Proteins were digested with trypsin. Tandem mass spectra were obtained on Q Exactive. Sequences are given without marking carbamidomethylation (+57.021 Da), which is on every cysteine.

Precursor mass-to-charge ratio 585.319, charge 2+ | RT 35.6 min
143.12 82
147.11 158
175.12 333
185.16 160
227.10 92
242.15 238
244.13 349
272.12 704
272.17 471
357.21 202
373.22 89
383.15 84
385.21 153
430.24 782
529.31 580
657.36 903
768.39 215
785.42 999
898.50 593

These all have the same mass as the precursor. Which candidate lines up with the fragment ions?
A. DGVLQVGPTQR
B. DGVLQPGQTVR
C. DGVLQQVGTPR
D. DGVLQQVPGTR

Select C (DGVLQQVGTPR).

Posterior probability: 0.99
Fragment assignments: y1 175.12, int LQ 242.15, a3 244.13, b3 272.12, y2 272.17, a4 357.21, y3 373.22, b4 385.21, y4 430.24, y5 529.31, y6 657.36, y7-NH3 768.39, y7 785.42, y8 898.50